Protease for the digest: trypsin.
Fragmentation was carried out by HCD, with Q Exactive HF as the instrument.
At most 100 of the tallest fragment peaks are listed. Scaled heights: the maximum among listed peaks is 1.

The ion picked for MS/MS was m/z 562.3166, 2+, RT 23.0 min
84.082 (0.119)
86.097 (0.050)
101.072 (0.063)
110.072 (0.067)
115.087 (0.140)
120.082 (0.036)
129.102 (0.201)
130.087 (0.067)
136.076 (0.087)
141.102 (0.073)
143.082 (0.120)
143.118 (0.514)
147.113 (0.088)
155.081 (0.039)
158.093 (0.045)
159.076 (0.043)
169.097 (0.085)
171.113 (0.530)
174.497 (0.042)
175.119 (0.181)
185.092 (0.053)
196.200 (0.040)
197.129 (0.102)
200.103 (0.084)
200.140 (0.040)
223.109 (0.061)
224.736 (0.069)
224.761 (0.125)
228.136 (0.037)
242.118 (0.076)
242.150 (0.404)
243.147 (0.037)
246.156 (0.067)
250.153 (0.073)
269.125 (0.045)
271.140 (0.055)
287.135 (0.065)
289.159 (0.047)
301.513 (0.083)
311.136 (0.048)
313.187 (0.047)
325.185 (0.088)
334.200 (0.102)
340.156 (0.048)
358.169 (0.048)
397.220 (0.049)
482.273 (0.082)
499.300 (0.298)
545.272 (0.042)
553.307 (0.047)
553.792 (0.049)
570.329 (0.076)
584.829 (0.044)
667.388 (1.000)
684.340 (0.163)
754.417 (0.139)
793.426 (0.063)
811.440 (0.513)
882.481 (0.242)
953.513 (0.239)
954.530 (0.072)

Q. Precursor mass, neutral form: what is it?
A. In daltons, 1122.619, from (m/z − 1.00728) × 2.

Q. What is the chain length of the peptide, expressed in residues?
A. The peptide is 13 residues long.

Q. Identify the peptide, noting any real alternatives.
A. AVAAGSPAPGVAR 0.99

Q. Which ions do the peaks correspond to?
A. 175.119: y(1) | 246.156: y(2) | 499.300: y(5) | 667.388: y(7) | 334.200: y(7)(2+) | 754.417: y(8) | 811.440: y(9) | 882.481: y(10) | 953.513: y(11) | 171.113: b(2) | 242.150: b(3) | 313.187: b(4) | 158.093: y(1)-NH3 | 482.273: y(5)-NH3 | 793.426: y(9)-H2O | 397.220: y(9)-H2O(2+) | 143.118: a(2) | 553.307: precursor-H2O(2+) | 115.087: AA-CO internal | 141.102: PA-CO internal | 143.082: AA internal | 155.081: PG internal | 169.097: PA internal | 185.092: SP internal | 200.103: AAG internal | 228.136: GVA internal | 287.135: AAGS internal | 325.185: APGV internal

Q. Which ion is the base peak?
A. For m/z 667.388, the assignment is y(7): the last 7 residues (PAPGVAR), charge 1+.

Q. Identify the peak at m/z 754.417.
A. The peak at m/z 754.417 comes from y(8), that is, the last 8 residues (SPAPGVAR), charge 1+.